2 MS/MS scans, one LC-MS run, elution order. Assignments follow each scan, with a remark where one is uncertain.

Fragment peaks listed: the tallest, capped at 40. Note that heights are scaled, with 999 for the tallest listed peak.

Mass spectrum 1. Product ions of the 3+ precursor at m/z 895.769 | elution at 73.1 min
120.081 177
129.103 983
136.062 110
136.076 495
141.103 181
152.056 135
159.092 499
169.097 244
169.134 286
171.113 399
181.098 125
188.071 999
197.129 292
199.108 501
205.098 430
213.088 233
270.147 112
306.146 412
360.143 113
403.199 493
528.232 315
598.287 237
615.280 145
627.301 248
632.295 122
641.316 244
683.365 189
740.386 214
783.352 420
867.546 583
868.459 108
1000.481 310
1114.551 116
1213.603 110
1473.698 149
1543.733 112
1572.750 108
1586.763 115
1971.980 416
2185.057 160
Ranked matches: unassigned

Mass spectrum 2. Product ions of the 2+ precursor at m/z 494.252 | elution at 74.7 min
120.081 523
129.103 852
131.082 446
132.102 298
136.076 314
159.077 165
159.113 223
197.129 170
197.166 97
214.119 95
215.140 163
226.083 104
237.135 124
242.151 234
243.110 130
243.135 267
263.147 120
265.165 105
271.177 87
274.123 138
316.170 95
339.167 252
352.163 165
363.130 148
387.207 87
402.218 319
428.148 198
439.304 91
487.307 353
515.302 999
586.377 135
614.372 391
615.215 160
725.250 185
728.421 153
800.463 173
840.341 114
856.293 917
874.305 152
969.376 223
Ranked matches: no reliable match

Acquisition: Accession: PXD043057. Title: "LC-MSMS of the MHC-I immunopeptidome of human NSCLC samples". Taxonomy: Homo sapiens. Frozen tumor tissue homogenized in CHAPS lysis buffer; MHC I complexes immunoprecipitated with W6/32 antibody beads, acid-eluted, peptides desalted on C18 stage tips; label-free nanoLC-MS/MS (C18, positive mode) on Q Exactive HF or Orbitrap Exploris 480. Sample conditions: material: lung tumor tissue; clinical group: non-small cell lung carcinoma; extract: MHC class I immunoprecipitation (W6/32), eluted peptides. Prep note: protease digestion skipped.